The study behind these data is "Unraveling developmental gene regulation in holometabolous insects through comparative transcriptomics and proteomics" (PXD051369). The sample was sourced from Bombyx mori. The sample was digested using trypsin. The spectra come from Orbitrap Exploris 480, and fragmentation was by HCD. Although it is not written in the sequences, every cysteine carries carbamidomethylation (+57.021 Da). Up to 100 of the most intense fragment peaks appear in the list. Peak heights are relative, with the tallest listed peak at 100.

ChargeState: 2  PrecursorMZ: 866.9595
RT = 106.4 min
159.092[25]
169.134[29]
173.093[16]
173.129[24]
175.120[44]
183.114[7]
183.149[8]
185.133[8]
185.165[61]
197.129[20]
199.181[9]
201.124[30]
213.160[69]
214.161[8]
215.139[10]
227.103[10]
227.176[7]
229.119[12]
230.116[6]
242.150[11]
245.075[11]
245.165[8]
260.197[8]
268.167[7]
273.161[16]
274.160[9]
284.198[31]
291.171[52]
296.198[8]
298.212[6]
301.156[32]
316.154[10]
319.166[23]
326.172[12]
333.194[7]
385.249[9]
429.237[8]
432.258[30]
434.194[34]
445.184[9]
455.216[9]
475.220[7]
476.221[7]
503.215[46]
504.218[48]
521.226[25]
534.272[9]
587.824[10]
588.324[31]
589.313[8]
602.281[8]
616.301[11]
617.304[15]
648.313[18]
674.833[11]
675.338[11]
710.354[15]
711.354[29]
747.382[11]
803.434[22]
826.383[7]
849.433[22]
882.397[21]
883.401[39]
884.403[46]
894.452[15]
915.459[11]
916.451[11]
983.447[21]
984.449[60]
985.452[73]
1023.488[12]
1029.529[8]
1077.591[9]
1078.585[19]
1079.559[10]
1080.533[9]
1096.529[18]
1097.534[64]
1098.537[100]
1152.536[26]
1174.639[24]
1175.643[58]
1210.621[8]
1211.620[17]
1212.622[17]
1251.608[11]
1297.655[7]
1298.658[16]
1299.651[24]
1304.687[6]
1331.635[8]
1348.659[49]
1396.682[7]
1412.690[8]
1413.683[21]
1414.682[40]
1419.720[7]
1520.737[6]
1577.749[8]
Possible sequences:
* VLATPVEEFVNSNWK | 90%
Modified residues: none | Error: +12.3 ppm | Explained intensity: 20% | Backbone bonds with an ion: 11 of 14 | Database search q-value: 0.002 | Observed mass: 1731.904 Da | Residues whose order the peaks leave open: V1-L2, S12-N13, W14-K15
Annotated peaks:
- 213.160: b2
- 185.165: a2
- 1348.659: y11
- 284.198: b3
- 1152.536: y9
- 159.092: imm. W
- 648.313: y5
- 617.304: y10-H2O^2
- 894.452: y7
- 1023.488: y8
- 747.382: y6
- 675.338: y11^2 iso1
- 674.833: y11^2
- 1251.608: y10
- 534.272: y4
- 385.249: b4
- 1331.635: y11-NH3
- 333.194: y2
- 1520.737: y13